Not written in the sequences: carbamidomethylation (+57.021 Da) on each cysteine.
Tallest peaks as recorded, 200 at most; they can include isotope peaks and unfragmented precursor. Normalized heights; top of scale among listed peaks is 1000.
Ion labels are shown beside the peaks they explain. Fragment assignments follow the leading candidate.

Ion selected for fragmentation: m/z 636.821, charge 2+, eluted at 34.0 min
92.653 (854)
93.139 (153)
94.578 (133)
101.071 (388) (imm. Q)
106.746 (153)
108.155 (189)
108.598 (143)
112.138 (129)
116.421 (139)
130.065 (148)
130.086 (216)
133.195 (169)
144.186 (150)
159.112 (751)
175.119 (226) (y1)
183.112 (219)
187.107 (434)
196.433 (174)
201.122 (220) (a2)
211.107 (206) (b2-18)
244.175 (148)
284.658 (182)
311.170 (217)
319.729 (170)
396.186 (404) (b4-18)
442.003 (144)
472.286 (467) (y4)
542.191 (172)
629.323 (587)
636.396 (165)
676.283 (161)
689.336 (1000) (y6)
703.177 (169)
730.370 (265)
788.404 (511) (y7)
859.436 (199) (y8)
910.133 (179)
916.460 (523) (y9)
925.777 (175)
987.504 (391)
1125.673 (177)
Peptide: EVQGAVGCPSIR
Estimated probability: 0.99
Monoisotopic mass: 1271.6292 Da; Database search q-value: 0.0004; Source protein: Probable E3 ubiquitin-protein ligase ARI5 (si:ch211-212k18.15, A0A671V2J0); Residues: 219-230; Protein's organism: Sparus aurata; Order not fixed by the main ion series: E1-Q3, G7-C8, P9-I11

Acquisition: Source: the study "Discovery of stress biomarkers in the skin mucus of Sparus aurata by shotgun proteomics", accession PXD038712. Sample: Sparus aurata. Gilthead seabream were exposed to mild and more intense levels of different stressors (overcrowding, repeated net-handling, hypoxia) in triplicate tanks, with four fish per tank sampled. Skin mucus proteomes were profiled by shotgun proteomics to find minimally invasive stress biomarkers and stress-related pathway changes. Sample conditions: material: skin mucus; treatment: hypoxia. The peptides result from digestion with trypsin. The peptides were measured on Q Exactive.